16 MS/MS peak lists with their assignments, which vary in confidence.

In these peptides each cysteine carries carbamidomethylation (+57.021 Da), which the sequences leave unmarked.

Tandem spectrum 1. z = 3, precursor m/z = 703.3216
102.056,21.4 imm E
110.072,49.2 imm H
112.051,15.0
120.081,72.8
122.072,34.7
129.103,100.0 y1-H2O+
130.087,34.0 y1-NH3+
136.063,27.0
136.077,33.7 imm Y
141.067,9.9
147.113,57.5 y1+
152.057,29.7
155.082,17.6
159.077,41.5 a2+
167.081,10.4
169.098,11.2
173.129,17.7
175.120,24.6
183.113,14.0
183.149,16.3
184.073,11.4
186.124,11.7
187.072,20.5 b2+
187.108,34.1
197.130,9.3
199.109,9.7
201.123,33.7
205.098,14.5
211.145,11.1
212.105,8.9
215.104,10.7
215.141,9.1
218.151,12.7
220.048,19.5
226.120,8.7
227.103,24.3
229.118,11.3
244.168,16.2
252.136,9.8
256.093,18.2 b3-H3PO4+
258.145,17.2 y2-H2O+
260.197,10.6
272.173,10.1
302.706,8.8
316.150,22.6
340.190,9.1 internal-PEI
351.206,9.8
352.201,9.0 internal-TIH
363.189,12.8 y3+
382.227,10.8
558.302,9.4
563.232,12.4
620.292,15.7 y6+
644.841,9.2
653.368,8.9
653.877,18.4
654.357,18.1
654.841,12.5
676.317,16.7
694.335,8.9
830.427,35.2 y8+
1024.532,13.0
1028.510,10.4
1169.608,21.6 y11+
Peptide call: DAS[+79.9663]YATIHPEIPLAADSEK - 55%; or DASYAT[+79.9663]IHPEIPLAADSEK - 20%; or DASY[+79.9663]ATIHPEIPLAADSEK - 15%
Species: Neurospora crassa

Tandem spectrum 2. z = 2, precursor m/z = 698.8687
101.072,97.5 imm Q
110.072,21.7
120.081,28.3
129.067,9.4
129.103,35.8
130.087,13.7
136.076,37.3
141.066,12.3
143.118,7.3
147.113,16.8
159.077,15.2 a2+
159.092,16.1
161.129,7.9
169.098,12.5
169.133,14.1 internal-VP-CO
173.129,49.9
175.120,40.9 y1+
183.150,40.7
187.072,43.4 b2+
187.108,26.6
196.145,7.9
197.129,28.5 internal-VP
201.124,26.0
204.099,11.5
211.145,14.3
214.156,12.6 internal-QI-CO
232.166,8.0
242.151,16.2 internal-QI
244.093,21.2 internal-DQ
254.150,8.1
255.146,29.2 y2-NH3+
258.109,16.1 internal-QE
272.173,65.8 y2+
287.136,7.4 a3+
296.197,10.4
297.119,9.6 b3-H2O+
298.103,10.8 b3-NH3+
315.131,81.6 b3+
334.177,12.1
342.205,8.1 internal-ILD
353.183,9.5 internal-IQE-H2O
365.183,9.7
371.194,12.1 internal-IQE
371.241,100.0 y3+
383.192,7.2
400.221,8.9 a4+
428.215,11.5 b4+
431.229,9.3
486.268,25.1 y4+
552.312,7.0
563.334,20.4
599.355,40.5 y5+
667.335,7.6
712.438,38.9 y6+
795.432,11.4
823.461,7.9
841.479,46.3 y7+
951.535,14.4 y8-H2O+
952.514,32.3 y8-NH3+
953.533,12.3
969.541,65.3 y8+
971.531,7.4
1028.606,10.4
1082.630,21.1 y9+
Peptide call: ADQIQEILDVPR - 90%
Modified residues: none; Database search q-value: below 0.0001; Species: Neurospora crassa

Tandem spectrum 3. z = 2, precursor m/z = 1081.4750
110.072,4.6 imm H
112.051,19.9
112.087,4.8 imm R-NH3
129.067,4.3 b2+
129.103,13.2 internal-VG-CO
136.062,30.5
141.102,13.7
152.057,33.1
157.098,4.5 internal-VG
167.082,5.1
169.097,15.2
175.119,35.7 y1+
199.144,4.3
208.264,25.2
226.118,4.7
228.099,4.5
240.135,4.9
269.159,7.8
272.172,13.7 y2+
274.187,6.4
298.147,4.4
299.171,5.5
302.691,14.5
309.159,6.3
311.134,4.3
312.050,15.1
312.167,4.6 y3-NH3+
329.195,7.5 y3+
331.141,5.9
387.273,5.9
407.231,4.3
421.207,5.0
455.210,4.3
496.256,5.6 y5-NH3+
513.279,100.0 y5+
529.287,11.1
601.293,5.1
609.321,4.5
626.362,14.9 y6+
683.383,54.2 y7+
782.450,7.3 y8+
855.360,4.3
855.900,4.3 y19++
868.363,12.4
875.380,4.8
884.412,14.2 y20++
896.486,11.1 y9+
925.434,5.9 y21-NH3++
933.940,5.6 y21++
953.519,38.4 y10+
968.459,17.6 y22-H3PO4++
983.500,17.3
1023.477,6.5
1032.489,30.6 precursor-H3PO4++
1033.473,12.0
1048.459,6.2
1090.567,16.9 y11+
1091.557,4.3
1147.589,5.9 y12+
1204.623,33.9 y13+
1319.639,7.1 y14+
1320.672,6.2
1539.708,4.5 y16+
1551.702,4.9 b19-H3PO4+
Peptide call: AGS[+79.9663]VGGGGGYDGGHGNVGLPSGPR - 99%
Modified residues: phosphorylation on S3; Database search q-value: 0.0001; Species: Neurospora crassa

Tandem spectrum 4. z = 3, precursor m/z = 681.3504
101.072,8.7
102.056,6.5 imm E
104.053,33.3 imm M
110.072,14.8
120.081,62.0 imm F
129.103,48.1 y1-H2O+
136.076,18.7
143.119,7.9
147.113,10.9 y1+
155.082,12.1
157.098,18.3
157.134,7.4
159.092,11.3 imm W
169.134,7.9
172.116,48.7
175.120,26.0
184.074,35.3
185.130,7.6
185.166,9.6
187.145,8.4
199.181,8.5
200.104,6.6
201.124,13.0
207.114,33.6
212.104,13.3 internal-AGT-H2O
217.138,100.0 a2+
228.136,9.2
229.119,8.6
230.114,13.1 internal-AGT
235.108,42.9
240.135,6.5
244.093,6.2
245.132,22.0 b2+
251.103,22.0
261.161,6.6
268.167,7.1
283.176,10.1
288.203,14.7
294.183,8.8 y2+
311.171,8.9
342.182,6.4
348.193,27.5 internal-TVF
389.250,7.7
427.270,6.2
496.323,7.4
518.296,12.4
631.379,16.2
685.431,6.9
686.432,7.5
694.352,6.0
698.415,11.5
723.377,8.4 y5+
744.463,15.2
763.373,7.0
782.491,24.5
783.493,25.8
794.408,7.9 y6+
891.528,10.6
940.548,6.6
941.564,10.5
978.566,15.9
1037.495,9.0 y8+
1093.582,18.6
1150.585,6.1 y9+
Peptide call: MIAGTVFATLNEAWDKFK - 90%
Modified residues: none; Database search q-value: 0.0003; Species: Neurospora crassa

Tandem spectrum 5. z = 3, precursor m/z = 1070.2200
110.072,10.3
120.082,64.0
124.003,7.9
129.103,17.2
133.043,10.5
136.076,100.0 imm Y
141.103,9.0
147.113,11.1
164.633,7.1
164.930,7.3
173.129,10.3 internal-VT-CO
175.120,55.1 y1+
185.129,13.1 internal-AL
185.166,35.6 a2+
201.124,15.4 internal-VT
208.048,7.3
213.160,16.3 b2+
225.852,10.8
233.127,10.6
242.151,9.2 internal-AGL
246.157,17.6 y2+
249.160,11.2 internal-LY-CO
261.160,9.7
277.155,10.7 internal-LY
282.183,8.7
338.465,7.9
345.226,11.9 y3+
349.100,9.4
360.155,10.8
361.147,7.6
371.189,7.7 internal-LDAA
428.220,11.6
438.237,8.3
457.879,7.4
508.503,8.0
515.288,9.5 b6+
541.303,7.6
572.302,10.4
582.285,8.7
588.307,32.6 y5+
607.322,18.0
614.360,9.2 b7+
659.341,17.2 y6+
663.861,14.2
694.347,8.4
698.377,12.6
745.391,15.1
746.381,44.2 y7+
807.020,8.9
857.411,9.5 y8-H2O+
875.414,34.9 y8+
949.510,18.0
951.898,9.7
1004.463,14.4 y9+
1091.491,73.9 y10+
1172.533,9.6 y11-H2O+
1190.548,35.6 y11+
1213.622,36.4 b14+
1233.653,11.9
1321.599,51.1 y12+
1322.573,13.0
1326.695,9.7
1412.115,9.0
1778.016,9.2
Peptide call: VITSGGVTAGLDAALYLVSVMVSEESANEVAR - 90%
Modified residues: none; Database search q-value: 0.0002; Species: Neurospora crassa

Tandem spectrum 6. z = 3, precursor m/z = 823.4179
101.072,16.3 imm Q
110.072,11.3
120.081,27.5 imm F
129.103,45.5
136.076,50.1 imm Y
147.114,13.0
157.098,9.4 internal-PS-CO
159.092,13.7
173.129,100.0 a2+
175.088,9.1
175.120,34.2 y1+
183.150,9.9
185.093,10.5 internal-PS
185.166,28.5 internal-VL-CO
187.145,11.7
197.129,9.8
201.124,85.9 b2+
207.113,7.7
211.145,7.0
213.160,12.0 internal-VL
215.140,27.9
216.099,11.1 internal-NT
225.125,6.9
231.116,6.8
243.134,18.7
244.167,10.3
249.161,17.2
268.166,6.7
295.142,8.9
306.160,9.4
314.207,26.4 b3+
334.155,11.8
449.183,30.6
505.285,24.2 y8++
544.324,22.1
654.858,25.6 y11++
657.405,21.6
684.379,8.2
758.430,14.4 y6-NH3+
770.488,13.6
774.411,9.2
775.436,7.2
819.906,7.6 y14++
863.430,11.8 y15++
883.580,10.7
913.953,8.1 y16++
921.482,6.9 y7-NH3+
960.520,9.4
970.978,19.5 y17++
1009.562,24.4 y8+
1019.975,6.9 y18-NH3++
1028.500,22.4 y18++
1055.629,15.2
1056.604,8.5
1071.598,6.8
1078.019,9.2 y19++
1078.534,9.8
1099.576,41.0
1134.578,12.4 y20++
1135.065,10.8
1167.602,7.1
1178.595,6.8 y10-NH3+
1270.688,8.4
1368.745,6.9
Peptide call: TVLVDNTSSQDIADAYPSFLRR - 90%
Modified residues: none; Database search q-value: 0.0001; Species: Neurospora crassa

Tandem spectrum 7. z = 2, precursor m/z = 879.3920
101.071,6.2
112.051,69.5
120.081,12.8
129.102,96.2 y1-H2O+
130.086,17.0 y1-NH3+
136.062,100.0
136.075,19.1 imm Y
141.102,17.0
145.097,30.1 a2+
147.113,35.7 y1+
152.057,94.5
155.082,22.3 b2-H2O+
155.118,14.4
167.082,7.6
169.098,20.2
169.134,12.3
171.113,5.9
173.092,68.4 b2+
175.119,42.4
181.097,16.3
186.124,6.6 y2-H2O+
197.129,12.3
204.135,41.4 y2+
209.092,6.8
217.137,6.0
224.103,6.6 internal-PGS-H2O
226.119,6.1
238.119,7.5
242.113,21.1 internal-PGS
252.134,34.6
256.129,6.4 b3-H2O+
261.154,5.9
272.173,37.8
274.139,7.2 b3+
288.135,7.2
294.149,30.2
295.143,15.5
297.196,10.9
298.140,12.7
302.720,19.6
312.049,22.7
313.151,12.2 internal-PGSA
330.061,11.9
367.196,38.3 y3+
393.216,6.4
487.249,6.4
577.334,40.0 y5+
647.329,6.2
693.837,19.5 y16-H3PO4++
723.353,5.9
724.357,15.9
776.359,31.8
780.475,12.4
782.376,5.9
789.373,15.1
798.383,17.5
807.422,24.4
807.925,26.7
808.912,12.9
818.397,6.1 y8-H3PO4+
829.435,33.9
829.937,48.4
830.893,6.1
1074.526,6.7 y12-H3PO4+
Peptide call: TATPGSAGAGAGDS[+79.9663]PLYGK - 80%; or TATPGS[+79.9663]AGAGAGDSPLYGK - 10%
Species: Neurospora crassa

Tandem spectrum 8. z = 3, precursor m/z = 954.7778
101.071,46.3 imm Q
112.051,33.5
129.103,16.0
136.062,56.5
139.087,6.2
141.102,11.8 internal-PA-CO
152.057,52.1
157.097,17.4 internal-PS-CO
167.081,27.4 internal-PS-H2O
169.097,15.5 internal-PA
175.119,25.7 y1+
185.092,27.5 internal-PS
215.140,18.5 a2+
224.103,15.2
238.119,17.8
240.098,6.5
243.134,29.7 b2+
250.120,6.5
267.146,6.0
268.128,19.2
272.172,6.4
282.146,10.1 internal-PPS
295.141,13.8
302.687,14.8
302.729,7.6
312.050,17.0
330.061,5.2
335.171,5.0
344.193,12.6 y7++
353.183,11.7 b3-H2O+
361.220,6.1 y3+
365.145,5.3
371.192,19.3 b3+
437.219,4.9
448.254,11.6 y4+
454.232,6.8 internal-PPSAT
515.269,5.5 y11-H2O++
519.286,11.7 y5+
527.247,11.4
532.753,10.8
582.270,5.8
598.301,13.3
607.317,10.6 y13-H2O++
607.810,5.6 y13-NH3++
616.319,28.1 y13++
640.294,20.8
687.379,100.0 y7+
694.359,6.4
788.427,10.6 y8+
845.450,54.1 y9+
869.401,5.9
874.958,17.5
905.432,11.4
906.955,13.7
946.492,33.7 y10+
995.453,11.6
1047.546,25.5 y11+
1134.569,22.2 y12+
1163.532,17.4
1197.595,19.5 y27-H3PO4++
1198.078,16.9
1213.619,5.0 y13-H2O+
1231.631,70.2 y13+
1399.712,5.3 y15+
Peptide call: IEQPPSATGESAAGS[+79.9663]PAPSTTGTPAASSVR - 60%; or IEQPPSAT[+79.9663]GESAAGSPAPSTTGTPAASSVR - 10%; or IEQPPSATGES[+79.9663]AAGSPAPSTTGTPAASSVR - 10%
Species: Neurospora crassa

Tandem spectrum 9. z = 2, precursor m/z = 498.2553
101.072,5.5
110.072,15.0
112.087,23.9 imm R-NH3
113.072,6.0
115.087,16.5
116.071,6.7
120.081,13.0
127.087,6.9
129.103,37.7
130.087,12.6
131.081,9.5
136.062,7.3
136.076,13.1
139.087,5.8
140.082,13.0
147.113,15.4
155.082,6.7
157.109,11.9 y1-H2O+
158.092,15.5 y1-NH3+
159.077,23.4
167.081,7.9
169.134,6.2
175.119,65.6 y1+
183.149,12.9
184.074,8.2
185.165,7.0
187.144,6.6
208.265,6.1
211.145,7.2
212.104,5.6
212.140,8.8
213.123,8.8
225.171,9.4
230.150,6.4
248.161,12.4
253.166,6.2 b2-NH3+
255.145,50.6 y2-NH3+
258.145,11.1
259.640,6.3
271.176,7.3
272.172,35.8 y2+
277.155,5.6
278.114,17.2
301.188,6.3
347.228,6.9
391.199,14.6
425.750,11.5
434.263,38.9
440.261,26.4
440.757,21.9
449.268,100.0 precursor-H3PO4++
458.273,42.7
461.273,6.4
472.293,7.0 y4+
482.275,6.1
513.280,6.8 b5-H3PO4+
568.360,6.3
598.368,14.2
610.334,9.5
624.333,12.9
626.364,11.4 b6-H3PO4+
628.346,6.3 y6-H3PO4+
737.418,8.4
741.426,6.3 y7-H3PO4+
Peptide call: RISS[+79.9663]SLPR - 50%; or RIS[+79.9663]SSLPR - 25%; or RISSS[+79.9663]LPR - 20%
Species: Neurospora crassa

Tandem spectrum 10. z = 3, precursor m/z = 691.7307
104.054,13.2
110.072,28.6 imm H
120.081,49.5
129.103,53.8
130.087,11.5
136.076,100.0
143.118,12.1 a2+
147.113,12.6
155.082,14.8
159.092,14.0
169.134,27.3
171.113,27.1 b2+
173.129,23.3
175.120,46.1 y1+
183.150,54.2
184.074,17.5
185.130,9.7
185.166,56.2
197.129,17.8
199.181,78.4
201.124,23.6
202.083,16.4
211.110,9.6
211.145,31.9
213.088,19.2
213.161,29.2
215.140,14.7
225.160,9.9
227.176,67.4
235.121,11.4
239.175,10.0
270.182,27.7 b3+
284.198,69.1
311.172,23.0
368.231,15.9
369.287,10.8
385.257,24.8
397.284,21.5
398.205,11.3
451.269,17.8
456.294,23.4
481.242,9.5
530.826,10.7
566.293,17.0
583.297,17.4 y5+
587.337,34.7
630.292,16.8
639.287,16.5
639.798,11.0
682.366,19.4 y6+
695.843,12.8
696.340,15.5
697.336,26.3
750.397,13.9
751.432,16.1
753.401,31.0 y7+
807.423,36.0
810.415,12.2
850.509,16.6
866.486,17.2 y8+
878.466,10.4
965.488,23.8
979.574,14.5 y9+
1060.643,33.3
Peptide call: LGVVPIGEESILIAVSSPHR - 90%
Modified residues: none; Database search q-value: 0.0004; Species: Neurospora crassa

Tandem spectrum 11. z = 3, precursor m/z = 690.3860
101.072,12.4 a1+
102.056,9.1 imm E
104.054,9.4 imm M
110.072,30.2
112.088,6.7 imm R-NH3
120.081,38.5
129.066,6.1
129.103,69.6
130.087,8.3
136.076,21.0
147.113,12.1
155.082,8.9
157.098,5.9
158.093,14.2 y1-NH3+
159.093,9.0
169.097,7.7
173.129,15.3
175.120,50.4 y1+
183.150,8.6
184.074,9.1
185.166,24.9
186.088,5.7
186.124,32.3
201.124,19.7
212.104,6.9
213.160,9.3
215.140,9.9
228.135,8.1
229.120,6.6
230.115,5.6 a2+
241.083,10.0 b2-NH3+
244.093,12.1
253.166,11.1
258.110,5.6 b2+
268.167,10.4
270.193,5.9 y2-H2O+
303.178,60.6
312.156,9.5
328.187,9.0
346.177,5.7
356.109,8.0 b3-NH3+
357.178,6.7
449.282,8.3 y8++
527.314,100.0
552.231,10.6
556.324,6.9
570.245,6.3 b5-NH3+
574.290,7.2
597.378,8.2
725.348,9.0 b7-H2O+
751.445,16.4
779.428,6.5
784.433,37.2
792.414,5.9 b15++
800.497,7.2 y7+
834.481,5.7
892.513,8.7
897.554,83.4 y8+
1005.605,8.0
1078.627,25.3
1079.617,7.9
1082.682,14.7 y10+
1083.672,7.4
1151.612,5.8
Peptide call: QEDLTVGMLGKPSQVVVLR - 90%
Modified residues: none; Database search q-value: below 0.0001; Species: Neurospora crassa

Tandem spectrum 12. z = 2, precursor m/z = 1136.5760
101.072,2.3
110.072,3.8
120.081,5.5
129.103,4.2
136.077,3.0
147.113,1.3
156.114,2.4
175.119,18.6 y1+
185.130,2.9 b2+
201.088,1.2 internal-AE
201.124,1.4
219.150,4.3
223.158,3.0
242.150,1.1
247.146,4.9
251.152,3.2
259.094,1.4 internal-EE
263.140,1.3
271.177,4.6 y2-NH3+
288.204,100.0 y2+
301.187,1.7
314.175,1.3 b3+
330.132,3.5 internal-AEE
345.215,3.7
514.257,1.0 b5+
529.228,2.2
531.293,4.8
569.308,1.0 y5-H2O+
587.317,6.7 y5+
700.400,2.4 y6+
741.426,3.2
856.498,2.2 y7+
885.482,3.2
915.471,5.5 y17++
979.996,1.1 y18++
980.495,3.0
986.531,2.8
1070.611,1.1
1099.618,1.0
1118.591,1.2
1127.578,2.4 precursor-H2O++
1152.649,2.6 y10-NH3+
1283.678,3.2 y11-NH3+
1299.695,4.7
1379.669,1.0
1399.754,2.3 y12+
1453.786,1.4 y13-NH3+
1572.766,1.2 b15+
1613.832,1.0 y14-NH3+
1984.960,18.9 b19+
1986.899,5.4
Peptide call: IAEEAGACAVMALERIPSDIR - 99%
Modified residues: only the fixed ones; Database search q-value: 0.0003; Species: Neurospora crassa

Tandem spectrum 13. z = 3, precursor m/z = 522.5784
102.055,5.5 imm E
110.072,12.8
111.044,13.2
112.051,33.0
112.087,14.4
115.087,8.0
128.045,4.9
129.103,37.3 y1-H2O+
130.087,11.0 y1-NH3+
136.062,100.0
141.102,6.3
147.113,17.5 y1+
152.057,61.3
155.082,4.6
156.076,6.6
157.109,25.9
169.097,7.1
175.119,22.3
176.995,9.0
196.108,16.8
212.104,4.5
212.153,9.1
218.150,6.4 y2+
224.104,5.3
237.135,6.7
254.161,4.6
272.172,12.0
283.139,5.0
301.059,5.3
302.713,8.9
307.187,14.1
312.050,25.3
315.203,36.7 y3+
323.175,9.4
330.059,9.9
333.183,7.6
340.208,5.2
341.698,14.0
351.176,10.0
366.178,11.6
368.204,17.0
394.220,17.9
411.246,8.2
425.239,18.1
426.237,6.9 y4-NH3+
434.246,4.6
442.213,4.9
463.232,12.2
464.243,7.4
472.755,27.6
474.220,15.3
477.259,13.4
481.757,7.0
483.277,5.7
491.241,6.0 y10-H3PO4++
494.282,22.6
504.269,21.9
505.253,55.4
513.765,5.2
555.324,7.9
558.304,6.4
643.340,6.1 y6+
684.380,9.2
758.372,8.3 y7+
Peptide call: KASTVGS[+79.9663]PDEAQPAK - 80%

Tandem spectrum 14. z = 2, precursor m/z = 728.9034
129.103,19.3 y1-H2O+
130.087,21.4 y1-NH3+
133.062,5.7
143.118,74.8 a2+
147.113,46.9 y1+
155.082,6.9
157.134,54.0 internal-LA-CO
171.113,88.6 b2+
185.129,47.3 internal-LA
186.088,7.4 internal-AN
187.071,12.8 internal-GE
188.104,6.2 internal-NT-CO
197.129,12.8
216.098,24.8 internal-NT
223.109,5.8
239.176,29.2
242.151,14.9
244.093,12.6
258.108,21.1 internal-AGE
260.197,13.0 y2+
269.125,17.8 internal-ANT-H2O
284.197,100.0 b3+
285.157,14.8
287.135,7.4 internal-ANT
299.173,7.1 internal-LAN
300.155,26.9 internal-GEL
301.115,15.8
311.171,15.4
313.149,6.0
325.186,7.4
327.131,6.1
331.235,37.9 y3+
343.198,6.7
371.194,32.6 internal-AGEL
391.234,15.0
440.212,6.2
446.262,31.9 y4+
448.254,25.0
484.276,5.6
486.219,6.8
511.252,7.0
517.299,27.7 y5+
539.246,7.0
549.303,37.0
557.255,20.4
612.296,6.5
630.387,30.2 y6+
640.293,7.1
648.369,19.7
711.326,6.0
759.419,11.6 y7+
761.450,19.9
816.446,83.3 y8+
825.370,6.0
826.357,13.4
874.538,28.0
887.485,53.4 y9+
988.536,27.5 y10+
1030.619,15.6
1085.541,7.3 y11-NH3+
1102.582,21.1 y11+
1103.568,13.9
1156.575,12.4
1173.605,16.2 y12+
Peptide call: GLLANTAGELADAIK - 99%
Modified residues: none; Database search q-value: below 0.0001; Species: Neurospora crassa

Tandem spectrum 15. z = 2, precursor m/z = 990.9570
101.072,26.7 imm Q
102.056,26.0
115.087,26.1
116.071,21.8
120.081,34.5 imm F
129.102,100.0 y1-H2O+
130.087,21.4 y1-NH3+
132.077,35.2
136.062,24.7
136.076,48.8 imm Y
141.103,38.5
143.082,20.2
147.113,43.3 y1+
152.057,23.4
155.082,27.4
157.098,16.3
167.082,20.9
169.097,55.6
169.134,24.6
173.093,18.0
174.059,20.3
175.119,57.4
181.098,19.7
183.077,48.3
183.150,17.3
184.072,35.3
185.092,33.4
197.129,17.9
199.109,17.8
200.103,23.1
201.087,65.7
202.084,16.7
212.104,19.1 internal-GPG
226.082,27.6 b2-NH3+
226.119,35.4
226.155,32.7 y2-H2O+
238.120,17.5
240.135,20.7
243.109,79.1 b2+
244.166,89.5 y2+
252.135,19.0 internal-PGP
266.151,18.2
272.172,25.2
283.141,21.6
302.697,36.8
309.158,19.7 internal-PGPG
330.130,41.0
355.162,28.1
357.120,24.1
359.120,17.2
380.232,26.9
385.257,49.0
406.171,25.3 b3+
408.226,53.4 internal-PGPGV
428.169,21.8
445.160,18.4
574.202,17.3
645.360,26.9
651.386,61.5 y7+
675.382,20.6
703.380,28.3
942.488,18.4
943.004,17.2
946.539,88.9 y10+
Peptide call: NQYTFDS[+79.9663]VPPTPGPGVPK - 45%; or NQYT[+79.9663]FDSVPPTPGPGVPK - 45%
Species: Neurospora crassa

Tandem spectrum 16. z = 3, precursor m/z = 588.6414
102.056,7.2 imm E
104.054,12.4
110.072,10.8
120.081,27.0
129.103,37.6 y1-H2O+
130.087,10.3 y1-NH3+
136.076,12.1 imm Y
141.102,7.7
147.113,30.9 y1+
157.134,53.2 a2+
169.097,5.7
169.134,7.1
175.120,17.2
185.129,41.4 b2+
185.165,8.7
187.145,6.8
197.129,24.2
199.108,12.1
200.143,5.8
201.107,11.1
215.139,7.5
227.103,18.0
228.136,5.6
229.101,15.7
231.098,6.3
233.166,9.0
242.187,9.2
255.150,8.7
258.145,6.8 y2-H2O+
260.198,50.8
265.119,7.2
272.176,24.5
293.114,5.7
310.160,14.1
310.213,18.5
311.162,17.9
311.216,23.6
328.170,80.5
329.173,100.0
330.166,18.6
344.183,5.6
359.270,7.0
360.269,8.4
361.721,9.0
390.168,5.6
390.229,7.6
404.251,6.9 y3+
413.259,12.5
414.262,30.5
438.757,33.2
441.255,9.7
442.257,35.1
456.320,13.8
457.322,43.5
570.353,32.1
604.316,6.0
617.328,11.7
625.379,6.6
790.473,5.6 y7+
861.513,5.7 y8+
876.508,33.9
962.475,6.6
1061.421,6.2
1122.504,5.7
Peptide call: ALAPEYEEAATTLKEK - 90%
Modified residues: none; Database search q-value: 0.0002; Species: Neurospora crassa

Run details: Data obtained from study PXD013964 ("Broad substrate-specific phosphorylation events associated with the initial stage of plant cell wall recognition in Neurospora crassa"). Sample from Neurospora crassa. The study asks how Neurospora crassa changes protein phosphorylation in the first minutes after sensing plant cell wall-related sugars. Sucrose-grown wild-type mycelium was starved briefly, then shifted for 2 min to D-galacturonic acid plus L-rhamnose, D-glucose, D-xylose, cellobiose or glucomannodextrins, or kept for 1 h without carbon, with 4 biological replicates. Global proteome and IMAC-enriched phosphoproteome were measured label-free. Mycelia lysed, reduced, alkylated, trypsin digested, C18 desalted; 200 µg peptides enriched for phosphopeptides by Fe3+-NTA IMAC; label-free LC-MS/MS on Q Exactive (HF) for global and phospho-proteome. The proteins were cleaved with trypsin.